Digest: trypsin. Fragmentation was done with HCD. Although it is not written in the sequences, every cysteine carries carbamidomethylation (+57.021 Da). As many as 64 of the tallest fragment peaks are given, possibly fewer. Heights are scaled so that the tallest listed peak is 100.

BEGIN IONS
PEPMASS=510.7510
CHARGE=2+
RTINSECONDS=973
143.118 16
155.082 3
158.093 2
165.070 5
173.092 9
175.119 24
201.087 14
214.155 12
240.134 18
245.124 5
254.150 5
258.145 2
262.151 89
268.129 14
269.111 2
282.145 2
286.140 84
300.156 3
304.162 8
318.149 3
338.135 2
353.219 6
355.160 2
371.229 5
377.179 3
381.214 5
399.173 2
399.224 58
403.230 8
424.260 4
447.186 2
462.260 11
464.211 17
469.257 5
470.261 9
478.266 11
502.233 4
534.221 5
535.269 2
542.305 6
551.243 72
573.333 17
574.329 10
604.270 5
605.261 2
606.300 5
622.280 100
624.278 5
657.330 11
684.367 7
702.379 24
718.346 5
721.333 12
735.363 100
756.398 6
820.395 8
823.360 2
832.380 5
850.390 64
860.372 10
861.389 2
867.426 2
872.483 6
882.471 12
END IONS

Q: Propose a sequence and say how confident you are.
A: (+42.01)-KDLASSDSR
Match probability: 0.99

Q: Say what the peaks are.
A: a1 = 143.118, y1-NH3 = 158.093, y1 = 175.119, y2-NH3 = 245.124, a2 = 258.145, y2 = 262.151, b2-H2O = 268.129, b2-NH3 = 269.111, b2 = 286.140, DLA internal = 300.156, a3 = 371.229, y3 = 377.179, b3-H2O = 381.214, b3 = 399.224, y4-NH3 = 447.186, y4 = 464.211, b4 = 470.261, parent-NH3^2+ = 502.233, y5-NH3 = 534.221, y5 = 551.243, y6-H2O = 604.270, y6 = 622.280, y7 = 735.363, y8-H2O = 832.380, y8 = 850.390

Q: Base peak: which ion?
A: At m/z 622.280 the ion is y6, which denotes the last 6 residues (ASSDSR), charge 1+.

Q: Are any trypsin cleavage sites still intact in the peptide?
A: The enzyme failed to cut after K1, giving a count of 1.